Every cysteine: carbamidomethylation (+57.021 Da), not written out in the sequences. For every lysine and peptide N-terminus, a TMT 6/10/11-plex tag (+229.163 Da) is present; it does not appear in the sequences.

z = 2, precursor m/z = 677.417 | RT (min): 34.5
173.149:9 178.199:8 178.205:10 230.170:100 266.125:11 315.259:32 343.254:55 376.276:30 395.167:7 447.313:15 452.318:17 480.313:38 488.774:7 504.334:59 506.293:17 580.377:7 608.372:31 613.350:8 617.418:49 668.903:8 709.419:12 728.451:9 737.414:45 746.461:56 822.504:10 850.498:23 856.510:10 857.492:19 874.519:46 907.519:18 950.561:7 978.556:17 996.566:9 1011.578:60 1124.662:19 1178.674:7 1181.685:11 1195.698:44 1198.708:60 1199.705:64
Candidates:
  LHQELGAK: secure, 99%
Mods: only the fixed ones
Elemental formula: C55[13C]8H106N14[15N]2O16
Share of listed intensity explained: 76%
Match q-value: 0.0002
Source protein: Glycogen debranching enzyme (Agl, F8VPN4)
Location: 708-715
Order taken from the database: none
Interpreted peaks:
230.170: cleaved tag
1011.578: y7
504.334: y3
746.461: y5
343.254: b1
617.418: y4
874.519: y6
737.414: b4
480.313: b2
315.259: a1
608.372: b3
376.276: y1
850.498: b5
857.492: y6-17
907.519: b6
978.556: b7
506.293: y7^2
452.318: a2
447.313: y2
709.419: a4
266.125: HQ internal
822.504: a5
856.510: y6-18
728.451: y5-18
668.903: precursor-17^2
580.377: a3
395.167: HQE internal
950.561: a7

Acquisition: The biological source of the sample is Mus musculus. Sample details: run type: fraction series; material: liver; genotype: Hlcs floxed; time: 24 h fasted; tmt mix: eGFP-injected control and iCre-injected Hlcs liver knockout; fraction: 6. The digestion used trypsin. For these measurements the instrument was Orbitrap Fusion Lumos and fragmentation was done by HCD.